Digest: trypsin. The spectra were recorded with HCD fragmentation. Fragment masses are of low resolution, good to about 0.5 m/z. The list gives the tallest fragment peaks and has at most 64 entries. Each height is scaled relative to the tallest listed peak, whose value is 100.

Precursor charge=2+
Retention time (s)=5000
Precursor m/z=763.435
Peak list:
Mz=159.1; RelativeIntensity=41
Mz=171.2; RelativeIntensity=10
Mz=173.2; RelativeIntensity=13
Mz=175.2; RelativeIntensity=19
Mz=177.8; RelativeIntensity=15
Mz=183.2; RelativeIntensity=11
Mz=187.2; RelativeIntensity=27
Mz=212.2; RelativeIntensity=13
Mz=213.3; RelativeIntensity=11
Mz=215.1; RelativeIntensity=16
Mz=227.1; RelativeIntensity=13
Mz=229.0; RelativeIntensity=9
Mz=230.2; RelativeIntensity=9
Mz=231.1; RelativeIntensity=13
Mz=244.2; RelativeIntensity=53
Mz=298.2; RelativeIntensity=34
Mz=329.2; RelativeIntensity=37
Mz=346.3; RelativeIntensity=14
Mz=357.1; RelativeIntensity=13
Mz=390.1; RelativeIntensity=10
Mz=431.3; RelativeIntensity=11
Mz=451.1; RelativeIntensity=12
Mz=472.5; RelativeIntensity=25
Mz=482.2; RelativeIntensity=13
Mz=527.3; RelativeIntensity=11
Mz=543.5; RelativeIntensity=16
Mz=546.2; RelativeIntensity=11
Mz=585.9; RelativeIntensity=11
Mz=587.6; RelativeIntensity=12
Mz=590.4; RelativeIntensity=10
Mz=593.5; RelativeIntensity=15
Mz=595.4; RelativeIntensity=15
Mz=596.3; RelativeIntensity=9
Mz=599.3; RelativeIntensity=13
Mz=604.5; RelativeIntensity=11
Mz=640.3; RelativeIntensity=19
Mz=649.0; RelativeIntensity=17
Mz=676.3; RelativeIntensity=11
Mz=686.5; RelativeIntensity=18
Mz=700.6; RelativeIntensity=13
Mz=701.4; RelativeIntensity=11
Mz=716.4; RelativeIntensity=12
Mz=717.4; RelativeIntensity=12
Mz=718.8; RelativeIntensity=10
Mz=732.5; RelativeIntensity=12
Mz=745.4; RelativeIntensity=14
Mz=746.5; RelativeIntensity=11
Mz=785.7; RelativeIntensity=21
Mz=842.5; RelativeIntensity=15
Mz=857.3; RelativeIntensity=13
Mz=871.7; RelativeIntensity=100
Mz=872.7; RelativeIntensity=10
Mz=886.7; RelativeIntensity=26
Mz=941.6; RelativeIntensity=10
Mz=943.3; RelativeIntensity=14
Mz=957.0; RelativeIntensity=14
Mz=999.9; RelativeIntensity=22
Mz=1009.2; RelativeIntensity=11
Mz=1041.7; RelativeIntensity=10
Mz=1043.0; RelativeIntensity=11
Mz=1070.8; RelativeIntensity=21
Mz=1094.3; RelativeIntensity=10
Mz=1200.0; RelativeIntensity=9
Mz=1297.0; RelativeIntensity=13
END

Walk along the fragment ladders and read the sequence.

The precursor at m/z 763.435 with charge 2+ has a neutral mass of 1524.855 Da.

y ladder from the C-terminus, baseline water + proton = 19.018:
y1 175.2: +156.2 = R
y ion 472.5: +297.3 = a mass that would fit C(+57.02) + H
y ion 686.5: +214.0 = a mass that would fit D + V, or L/I + T
y ion 785.7: +99.2 = V
y ion 886.7: +101.0 = T
y ion 999.9: +113.2 = L/I
y ion 1070.8: +70.9 = A
y ion 1200.0: +129.2 = E
y ion 1297.0: +97.0 = P
Delta mass, final y ion to intact peptide (MH+): 228.9 = a mass that would fit D + N, or K/Q + T

From the N-terminus, the b series, with one proton (1.007) as its origin:
b2 159.1: +158.1 = a mass that would fit A + S, or G + T
b ion 527.3: +368.2 = a gap that this step does not resolve
b ion 941.6: +414.3 = a gap that this step does not resolve

The complement of y 1297.0 lies 70.8 from b 159.1: A
The complement of y 686.5 lies 101.2 from b 941.6: T
The complement of y 472.5 lies 112.8 from b 941.6: L/I

Together the steps give [158.1 Da]APEALTVTL[297.3 Da]R, with each open stretch written as its mass. Read L as L or I.

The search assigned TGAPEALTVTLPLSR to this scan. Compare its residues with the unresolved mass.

158.1 Da is TG, whose residues add up to 158.069.
297.3 Da is PLS, whose residues add up to 297.169.
The whole peptide comes to 1524.851 Da, against 1524.855 measured.

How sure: very high
Identified fragments: 175.2 is y1, 472.5 is y4, 686.5 is y6, 785.7 is y7, 886.7 is y8, 999.9 is y9, 1070.8 is y10, 1200.0 is y11, 1297.0 is y12, 649.0 is y12²⁺, 159.1 is b2, 527.3 is b6, 941.6 is b10, 244.2 is y2-H2O, 212.2 is b3-H2O, 640.3 is b7 or y12-H2O²⁺